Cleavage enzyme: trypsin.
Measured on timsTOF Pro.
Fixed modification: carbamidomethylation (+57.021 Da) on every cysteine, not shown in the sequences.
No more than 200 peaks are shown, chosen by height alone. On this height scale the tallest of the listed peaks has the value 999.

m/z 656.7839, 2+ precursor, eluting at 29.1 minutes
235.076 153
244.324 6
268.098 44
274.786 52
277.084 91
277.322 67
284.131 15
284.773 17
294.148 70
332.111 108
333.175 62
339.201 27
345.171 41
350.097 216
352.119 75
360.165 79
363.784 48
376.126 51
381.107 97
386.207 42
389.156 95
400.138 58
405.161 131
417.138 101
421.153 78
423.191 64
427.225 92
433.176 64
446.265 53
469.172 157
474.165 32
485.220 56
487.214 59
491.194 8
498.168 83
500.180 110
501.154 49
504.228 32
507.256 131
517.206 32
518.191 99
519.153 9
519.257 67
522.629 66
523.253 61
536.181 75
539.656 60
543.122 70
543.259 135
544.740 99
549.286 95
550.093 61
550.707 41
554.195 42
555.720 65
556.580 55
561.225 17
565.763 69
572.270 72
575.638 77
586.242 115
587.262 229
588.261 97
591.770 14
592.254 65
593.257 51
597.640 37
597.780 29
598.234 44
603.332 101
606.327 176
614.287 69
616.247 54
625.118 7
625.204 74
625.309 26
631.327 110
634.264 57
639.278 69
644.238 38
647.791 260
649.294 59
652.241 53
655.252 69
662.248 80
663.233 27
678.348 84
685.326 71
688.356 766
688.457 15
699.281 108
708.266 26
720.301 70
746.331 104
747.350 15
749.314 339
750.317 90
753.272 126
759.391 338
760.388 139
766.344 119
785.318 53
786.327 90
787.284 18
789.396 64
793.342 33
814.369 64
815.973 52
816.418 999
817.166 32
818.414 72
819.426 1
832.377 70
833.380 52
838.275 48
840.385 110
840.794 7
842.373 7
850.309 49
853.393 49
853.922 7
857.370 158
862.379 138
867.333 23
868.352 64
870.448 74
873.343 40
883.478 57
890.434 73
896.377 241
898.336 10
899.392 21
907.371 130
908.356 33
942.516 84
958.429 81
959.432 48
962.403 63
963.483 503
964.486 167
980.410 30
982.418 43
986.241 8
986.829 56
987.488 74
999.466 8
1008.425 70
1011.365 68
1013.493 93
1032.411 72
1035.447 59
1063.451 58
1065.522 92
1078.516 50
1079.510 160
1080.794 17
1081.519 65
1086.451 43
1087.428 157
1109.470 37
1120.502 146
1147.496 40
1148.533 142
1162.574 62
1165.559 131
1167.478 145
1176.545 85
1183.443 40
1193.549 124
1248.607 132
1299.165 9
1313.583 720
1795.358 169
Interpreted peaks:
333.175,y3 +EGK
446.265,y4 +I
631.327,y6 +AN
688.356,y7 +G
759.391,y8 +A
816.418,y9 +G
963.483,y10 +F
1078.516,y11 +D
1165.559,y12 +S
235.076,b2 +M[Oxidation]S
350.097,b3 +D
554.195,b5 +FG
753.272,b8 +AGA
867.333,b9 +N
980.410,b10 +I
1109.470,b11 +E
1148.533,y12-NH3
536.181,b5-H2O
561.225,b6-CH4SO
850.309,b9-NH3
962.403,b10-H2O
647.791,parent-H2O++
760.388,y8 13C
964.486,y10 13C
First choice: M[Oxidation]SDFGAGANIEGK (confidence 90%)
PTMs: oxidation on M1
Molecular formula: C54H85N15O21S
Cleavages seen: 11 of 12
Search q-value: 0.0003
Observed mass: 1311.553 Da